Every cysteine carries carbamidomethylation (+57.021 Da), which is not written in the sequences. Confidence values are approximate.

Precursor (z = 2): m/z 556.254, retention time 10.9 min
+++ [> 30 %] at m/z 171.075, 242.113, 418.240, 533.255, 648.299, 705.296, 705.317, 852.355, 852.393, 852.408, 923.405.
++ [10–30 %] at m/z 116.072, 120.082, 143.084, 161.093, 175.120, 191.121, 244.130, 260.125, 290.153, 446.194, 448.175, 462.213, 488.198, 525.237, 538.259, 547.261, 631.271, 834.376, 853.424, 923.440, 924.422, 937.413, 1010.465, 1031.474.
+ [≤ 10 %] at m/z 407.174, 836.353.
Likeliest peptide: TSAFGDDKDR [99%]
Calculated monoisotopic mass: 1110.4942 Da
Share of listed intensity explained: 54%
Backbone bonds with an ion: 7 of 9
Measured neutral mass: 1110.493 Da
Residues whose order the peaks leave open: K8-D9
Fragment matches:
120.082,imm(F)
161.093,a2
171.075,b2-H2O
175.120,y1
242.113,b3-H2O
244.130,int DK
260.125,b3
418.240,y3
462.213,y8^2
631.271,y5-NH3
648.299,y5
705.317,y6
834.376,y7-H2O
852.393,y7
923.405,y8
1010.465,y9

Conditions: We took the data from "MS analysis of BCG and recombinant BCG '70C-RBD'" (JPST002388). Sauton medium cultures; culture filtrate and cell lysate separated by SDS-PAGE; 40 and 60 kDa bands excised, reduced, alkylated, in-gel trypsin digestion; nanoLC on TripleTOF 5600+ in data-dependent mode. Sample conditions: organism: Mycobacterium bovis BCG; medium: Sauton medium; extract: SDS-PAGE gel band, in-gel trypsin digest. The proteins underwent trypsin digestion. The measurements were made on TripleTOF 5600.